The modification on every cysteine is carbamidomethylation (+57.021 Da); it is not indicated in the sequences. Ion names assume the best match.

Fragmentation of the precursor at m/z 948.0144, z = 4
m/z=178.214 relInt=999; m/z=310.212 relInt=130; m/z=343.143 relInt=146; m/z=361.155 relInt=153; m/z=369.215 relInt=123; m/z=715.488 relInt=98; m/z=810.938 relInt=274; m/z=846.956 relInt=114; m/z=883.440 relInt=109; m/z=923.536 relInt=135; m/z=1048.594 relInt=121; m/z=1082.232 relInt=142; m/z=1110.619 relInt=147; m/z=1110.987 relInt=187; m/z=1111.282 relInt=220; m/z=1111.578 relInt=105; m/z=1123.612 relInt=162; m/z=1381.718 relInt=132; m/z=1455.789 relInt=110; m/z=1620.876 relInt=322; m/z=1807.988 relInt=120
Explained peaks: 310.21 = PVL internal, 343.14 = b3-H2O, 361.16 = b3, 810.94 = y15++, 923.54 = y8, 1110.62 = y30+++, 1123.61 = y10, 1620.88 = y15, 1807.99 = b33++
Rank 1: LSCVPVLIFANK(+114.04)QDLLTAAPASEIAEGLNLHTIR
Confidence in the match: 60%
Measured neutral mass: 3788.028 Da

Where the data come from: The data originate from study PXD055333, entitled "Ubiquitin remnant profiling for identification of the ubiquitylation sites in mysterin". Sample organism: Homo sapiens. Sample conditions: strain: HEK293T; material: cells; genotype: mysterin RING finger mutant (H4014N) overexpression; extract: K-ε-GG ubiquitin remnant peptide enrichment. Digest: trypsin. The fragmentation method was HCD, and the measurements were made on Orbitrap Fusion Lumos.